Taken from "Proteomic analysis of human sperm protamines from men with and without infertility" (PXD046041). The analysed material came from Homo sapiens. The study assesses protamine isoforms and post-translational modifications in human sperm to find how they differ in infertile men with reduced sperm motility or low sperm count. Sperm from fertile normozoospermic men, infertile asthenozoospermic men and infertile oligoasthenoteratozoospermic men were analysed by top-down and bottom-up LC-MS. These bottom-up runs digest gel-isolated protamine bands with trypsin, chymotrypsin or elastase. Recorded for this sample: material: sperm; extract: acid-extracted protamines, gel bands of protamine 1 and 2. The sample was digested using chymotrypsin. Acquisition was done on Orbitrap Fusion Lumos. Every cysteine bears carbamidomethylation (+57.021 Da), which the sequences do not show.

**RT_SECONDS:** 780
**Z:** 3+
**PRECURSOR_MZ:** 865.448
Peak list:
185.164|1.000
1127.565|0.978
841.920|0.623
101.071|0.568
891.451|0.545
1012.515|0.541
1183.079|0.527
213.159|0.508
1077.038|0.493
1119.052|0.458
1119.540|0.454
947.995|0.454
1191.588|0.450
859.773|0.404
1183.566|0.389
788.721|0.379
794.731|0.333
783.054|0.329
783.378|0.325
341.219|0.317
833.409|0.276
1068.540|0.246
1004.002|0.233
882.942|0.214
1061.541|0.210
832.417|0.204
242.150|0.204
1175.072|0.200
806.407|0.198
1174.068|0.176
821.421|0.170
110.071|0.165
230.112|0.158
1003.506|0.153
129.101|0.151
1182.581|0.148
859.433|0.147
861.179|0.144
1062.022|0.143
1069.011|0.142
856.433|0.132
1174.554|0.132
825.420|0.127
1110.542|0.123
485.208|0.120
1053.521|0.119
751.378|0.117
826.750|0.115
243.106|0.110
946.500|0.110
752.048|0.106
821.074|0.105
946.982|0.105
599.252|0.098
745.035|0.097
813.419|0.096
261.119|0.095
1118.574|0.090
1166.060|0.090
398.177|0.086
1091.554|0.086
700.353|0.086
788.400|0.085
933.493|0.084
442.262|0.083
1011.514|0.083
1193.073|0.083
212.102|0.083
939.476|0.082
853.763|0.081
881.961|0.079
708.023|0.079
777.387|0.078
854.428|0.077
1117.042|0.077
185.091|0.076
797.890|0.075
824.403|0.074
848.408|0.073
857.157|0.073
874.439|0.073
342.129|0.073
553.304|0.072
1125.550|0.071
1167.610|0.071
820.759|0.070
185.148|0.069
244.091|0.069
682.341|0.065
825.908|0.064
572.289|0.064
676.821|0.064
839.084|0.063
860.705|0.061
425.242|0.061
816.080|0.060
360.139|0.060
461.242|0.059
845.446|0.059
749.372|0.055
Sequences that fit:
1) VLQTEELVANKQQRETKNSHQN - very strong
Mods: none
Formula: C107H180N36O39
Monoisotopic mass: 2593.3208 Da
Explained intensity: 62%
Source protein: Semenogelin-1 (SEMG1, P04279)
Location: 195-216
Species: Homo sapiens
Cleavage: one end was not made by the enzyme
Assignments: 185.16 is a2+, 1127.57 is y19++, 841.92 is y14++, 101.07 is imm(Q), 891.45 is y15++, 1012.52 is y17++, 1183.08 is y20-NH3++, 213.16 is b2+, 1077.04 is y18++, 1119.05 is y19-NH3++, 948.00 is y16++, 1191.59 is y20++, 859.77 is prec-NH3+++, 794.73 is y20+++, 341.22 is b3+, 833.41 is y14-NH3++, 1004.00 is y17-NH3++, 882.94 is y15-NH3++, 242.15 is int. LQ, 806.41 is y13++, 110.07 is imm(H), 230.11 is int. QT, 1003.51 is y17-H2O++, 1182.58 is y20-H2O++, 859.43 is prec-H2O+++, 485.21 is y4+, 243.11 is y4++, 599.25 is y5+, 261.12 is y2+, 398.18 is y3+, 700.35 is b6+, 442.26 is b4+, 212.10 is int. QT-H2O, 939.48 is y16-NH3++, 797.89 is y13-NH3++, 342.13 is int. TEE-H2O, 553.30 is b5-H2O+, 1167.61 is b20++, 244.09 is y2-NH3+, 682.34 is b6-H2O+, 676.82 is y11-NH3++, 425.24 is b4-NH3+, 360.14 is int. TEE, 749.37 is y12++